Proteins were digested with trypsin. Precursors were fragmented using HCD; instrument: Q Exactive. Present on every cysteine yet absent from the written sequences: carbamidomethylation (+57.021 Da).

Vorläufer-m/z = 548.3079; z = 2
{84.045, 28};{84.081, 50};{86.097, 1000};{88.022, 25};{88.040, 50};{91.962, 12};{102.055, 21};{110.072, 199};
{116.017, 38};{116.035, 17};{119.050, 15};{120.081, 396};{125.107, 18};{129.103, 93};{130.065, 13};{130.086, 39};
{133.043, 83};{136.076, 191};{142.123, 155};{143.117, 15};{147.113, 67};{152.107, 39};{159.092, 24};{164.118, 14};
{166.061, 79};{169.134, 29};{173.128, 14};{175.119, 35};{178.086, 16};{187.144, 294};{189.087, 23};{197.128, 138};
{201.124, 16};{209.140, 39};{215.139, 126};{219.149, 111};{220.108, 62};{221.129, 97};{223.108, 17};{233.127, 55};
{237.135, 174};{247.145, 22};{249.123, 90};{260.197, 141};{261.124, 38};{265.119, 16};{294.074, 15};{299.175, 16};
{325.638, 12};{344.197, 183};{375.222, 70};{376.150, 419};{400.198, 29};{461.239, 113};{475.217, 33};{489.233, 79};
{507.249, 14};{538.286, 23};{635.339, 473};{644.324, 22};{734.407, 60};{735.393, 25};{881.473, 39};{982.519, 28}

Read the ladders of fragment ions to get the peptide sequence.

A precursor at m/z 548.3079 with charge 2+ means a neutral mass of 1094.601 Da.

y ladder, read from the C-terminal end, beginning with water plus a proton (19.018):
y1 147.113: +128.095 = K
y2 260.197: +113.084 = L/I
y3 375.222: +115.025 = D
y4 538.286: +163.064 = Y
y5 635.339: +97.053 = P
y6 734.407: +99.068 = V
y7 881.473: +147.066 = F
y8 982.519: +101.046 = T
Last y ion to whole peptide (MH+): 113.09 = L/I

The peptide in the match is ITFVPYDIK, at 1094.601 Da by calculation. Note that the steps do not separate L from I.

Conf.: 0.99
Annotation:
86.097 → immonium L/I
635.339 → y5
376.150 → internal PYD
120.081 → immonium F
187.144 → a2
136.076 → immonium Y
344.197 → b3-H2O
260.197 → y2
197.128 → b2-H2O
215.139 → b2
219.149 → internal FV-CO
221.129 → internal TF-CO
129.103 → y1-H2O
249.123 → internal TF
489.233 → internal PYDI
375.222 → y3
147.113 → y1
734.407 → y6
233.127 → internal PY-CO
88.040 → immonium D
84.081 → immonium K-NH3
881.473 → y7
130.086 → y1-NH3
261.124 → internal PY
475.217 → internal VPYD
982.519 → y8
538.286 → y4
247.145 → internal FV